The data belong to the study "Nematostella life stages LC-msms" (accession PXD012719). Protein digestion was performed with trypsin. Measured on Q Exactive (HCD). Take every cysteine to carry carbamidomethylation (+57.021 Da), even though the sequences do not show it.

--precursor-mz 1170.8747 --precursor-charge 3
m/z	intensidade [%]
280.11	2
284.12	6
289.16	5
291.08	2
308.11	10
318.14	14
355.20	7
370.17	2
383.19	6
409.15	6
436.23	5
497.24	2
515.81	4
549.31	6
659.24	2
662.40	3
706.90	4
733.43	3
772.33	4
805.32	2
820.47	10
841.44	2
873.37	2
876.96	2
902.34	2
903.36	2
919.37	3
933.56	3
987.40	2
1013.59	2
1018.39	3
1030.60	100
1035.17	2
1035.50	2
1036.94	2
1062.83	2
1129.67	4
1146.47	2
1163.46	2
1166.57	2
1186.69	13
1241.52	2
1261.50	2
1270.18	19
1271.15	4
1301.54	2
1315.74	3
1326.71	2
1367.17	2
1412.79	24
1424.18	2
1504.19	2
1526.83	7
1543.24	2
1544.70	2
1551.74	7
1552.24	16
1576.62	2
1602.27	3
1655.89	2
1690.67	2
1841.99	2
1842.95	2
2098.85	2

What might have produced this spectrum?
FCTPSANCEIMDKDWENPEGVPISAILFGGR
Reliability: near certain

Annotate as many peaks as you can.
| m/z | ion |
|---|---|
| 280.11 | a2 |
| 284.12 | int(PEG) |
| 289.16 | y3 |
| 308.11 | b2 |
| 370.17 | int(PSAN) |
| 383.19 | int(PEGV) |
| 409.15 | b3 |
| 436.23 | y4 |
| 515.81 | y10++ |
| 549.31 | y5 |
| 659.24 | int(PSANCE) |
| 662.40 | y6 |
| 706.90 | y14++ |
| 733.43 | y7 |
| 820.47 | y8 |
| 919.37 | b15-H2O++ |
| 933.56 | y9 |
| 1030.60 | y10 |
| 1129.67 | y11 |
| 1163.46 | b10-NH3 |
| 1186.69 | y12 |
| 1315.74 | y13 |
| 1367.17 | y24++ |
| 1412.79 | y14 |
| 1424.18 | y25++ |
| 1526.83 | y15 |
| 1543.24 | y28-NH3++ |
| 1551.74 | y28++ |
| 1552.24 | y28++ iso1 |
| 1602.27 | y29++ |
| 1655.89 | y16 |
| 2098.85 | b17 |

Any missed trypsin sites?
Yes, 1: after K13.

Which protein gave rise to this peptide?
phosphoenolpyruvate carboxykinase (GTP) (NEMVEDRAFT_v1g103590, A7S418), residues 402 to 432.

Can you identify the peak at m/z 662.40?
The peak at m/z 662.40 belongs to y6, i.e. the last 6 residues (ILFGGR), charge 1+.

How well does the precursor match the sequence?
The calculated m/z comes out at 1170.8757, for an error of -0.9 ppm.